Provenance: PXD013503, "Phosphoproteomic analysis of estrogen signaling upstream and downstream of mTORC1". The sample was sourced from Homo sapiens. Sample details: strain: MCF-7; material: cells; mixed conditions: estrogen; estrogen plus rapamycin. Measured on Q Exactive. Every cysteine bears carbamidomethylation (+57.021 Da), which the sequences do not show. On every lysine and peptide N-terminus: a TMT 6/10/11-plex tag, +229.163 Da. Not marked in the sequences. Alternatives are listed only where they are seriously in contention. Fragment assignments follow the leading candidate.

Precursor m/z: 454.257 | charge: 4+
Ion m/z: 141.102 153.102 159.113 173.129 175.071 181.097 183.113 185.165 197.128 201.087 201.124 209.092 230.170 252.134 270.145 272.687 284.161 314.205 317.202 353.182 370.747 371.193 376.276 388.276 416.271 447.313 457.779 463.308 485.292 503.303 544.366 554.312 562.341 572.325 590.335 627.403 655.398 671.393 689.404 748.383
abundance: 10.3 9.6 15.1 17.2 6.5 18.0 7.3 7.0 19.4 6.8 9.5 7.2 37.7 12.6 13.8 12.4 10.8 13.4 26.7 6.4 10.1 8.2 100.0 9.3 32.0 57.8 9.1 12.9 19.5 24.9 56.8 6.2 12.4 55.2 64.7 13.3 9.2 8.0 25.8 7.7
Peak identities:
ion	m/z
y1	376.276
y2	447.313
y3	544.366
y3(2+)	272.687
b1	317.202
b2	416.271
b3	503.303
b4	590.335
b5	689.404
y4-98	627.403
y4-98(2+)	314.205
y5-98(2+)	370.747
y7-98(2+)	457.779
b3-18	485.292
b4-18	572.325
b5-18	671.393
a2	388.276
a4	562.341
LS-28 internal	173.129
SS internal	175.071
LS-18 internal	183.113
LS internal	201.124
intact tag	230.170
Peptide: SVSSVLSSLT[Phospho]PAK, fairly high, 90%
Molecular formula: C71[13C]8H139N16[15N]2O27P
Explained intensity: 78%
Bonds covered: 8 of 12
From protein: Metastasis-associated protein MTA1 (MTA1, Q13330)
Residues: 555-567
Organism: Homo sapiens
Residues whose order the peaks leave open: L6-T10